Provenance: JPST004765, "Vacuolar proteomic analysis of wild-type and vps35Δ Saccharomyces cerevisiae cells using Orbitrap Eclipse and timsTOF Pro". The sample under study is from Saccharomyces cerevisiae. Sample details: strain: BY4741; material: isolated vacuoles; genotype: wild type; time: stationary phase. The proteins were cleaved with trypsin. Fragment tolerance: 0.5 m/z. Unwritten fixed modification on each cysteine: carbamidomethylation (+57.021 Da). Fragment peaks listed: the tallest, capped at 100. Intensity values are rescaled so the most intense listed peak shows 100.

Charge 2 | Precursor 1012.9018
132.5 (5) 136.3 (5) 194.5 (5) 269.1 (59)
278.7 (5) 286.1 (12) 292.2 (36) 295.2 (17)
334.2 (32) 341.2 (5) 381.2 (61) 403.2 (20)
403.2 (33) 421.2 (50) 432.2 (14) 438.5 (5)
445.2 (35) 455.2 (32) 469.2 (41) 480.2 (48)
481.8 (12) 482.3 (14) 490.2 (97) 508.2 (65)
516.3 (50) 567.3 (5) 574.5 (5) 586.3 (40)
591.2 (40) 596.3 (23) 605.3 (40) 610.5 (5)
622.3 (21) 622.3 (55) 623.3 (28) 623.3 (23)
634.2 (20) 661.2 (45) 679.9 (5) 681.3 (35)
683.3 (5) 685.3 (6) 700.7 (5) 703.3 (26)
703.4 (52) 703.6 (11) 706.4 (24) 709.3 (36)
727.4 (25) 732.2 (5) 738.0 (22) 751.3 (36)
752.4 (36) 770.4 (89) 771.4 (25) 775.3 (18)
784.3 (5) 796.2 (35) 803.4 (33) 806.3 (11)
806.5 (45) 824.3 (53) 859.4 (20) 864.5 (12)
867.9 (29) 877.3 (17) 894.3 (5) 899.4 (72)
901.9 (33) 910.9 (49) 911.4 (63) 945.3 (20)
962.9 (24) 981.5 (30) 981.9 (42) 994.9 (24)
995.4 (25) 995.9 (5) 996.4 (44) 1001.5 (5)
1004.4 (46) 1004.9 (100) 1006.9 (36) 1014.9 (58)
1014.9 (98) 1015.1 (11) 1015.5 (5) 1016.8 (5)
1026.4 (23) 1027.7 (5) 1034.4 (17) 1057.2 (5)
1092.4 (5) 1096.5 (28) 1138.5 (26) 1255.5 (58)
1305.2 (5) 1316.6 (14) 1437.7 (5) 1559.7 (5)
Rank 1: GFSESNSDSDTQSSNTSM(ox)K, very strong, 99%
Monoisotopic mass: 2023.7913 Da
Share of listed intensity explained: 37%
Bonds covered: 14 of 18
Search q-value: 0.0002
Source protein: Target of rapamycin complex 1 subunit KOG1 (KOG1, P38873)
Residues: 1082-1100
Protein's organism: Saccharomyces cerevisiae
Observed mass: 2023.789 Da
Termini: one end was not made by the enzyme
Order not shown by the fragments: G1-F2, T11-Q12, S17-K19
Peak assignments: 490.2 [b5-H2O] | 770.4 [y7] | 508.2 [b5] | 911.4 [b9] | 381.2 [y3] | 1255.5 [b12] | 622.3 [b6] | 824.3 [b8] | 421.2 [b4] | 910.9 [y17++] | 480.2 [a5] | 605.3 [b6-NH3] | 292.2 [b3] | 709.3 [b7] | 681.3 [a7] | 403.2 [b4-H2O] | 1096.5 [y10-H2O] | 623.3 [b6 iso1] | 771.4 [y7 iso1] | 596.3 [y5] | 1026.4 [b10] | 482.3 [y4] | 1316.6 [y12] | 806.3 [b8-H2O] | 894.3 [b9-NH3] | 683.3 [y6]